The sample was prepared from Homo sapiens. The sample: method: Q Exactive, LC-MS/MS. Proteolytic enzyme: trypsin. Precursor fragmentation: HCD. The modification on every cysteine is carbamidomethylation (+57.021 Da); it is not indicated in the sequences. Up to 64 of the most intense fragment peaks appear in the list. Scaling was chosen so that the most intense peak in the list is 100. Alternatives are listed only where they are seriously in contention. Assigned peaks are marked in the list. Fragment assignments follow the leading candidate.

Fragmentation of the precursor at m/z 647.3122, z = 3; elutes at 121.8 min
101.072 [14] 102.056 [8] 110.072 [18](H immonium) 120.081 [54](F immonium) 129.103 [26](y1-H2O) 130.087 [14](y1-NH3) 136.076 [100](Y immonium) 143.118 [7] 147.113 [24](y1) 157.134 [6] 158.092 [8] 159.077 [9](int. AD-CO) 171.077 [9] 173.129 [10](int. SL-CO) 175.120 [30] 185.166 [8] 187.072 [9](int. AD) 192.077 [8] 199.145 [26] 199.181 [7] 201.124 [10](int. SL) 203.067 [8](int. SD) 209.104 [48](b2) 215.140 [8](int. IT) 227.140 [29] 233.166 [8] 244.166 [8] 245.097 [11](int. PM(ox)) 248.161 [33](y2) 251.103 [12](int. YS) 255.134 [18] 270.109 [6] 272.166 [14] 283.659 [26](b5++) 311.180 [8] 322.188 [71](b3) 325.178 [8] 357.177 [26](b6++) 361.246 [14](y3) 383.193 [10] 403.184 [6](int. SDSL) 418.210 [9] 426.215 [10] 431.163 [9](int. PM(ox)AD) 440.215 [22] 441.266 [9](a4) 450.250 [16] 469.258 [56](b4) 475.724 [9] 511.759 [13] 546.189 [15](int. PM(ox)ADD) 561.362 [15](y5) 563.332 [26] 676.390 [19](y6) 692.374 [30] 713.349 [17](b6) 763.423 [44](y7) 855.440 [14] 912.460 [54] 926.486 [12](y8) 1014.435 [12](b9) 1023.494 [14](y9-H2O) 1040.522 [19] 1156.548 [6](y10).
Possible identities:
  AHIFPM(ox)ADDYSDSLITK, 99%
Modified residues: oxidation on M6
Molecular formula: C86H130N20O29S
Theoretical neutral mass: 1938.9033 Da
Precursor error: +5.9 ppm
Cleavages seen: 13 of 16
Protein match: 5-aminolevulinate synthase, non-specific, mitochondrial (ALAS1, P13196)
Location: 226-242
Species: Homo sapiens